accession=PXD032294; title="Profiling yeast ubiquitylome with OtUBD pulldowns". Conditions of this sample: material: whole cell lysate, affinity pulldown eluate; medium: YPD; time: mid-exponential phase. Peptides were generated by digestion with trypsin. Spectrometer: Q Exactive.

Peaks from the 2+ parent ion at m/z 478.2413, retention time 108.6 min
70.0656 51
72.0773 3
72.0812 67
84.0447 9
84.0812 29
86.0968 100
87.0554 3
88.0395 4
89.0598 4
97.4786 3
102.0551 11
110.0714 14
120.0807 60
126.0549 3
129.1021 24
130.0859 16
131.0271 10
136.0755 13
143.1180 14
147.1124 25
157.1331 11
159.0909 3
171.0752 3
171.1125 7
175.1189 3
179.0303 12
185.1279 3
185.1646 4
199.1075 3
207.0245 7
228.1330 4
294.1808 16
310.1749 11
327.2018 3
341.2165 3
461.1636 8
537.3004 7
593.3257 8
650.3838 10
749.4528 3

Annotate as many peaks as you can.
y1 +K 147.1124
y2 +Y 310.1749
y4 +NL 537.3004
y5 +L 650.3838
y6 +V 749.4528
b2 +GC(mmts) 207.0245
y1-H2O 129.1021
y1-NH3 130.0859
a2 179.0303
int LN 228.1330
int VLN 327.2018
int LNL 341.2165
immonium V 72.0812
immonium K-NH3 84.0812
immonium L/I 86.0968
immonium N 87.0554
immonium Y 136.0755

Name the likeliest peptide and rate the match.
GC(mmts)VLNLYK (high, 99%)

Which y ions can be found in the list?
y1, y2, y4, y5 and y6.

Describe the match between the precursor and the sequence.
Referenced to the computed m/z of 478.2406, the error is +1.4 ppm.

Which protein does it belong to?
GTPase-activating protein BEM2/IPL2 (BEM2, P39960), residues 328 to 335.